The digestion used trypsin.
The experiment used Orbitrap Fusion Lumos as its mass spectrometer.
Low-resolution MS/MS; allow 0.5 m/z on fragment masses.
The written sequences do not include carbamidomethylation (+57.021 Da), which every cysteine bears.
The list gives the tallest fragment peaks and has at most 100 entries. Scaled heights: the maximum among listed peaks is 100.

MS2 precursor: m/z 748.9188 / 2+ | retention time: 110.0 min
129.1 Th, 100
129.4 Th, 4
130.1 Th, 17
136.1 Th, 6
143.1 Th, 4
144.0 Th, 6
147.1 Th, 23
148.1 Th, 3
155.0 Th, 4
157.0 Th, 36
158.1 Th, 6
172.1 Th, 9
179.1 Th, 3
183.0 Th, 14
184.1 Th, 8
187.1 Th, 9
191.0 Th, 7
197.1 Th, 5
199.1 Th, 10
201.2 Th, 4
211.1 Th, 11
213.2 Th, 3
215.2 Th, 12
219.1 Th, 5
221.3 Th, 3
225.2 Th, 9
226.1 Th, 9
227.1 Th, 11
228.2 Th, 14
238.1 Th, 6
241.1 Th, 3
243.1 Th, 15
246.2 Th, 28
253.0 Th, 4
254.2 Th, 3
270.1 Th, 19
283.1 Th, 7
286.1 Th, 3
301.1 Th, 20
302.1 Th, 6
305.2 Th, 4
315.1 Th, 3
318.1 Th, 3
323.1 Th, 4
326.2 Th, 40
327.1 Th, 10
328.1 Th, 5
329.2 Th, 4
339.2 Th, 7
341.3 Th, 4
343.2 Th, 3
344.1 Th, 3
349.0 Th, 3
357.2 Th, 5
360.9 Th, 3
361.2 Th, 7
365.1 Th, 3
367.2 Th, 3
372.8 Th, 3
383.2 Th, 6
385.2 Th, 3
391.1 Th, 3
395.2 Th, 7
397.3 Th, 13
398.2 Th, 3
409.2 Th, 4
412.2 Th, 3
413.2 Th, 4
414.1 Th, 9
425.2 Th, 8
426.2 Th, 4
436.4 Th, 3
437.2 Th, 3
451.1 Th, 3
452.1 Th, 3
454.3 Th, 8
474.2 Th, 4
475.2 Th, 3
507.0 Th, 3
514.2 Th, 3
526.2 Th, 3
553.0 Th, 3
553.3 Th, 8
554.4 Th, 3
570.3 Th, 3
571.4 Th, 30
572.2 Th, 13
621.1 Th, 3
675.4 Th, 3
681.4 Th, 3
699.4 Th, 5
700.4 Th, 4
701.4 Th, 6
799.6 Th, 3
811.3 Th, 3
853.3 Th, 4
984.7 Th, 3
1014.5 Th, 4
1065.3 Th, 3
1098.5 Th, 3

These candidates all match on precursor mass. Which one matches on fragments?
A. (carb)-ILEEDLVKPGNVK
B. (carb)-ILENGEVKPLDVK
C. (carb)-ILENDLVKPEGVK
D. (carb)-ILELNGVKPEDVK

Final answer: B, (carb)-ILENGEVKPLDVK. Matched b and y fragment ions: 7 for A, 12 for B, 9 for C and 8 for D.

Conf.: 90%
What each peak is: 147.1 -> y1+ | 246.2 -> y2+ | 361.2 -> y3+ | 474.2 -> y4+ | 571.4 -> y5+ | 1098.5 -> y10+ | 157.0 -> b1+ | 270.1 -> b2+ | 570.3 -> b5+ | 129.1 -> a1+ | 572.2 -> y5+ 13C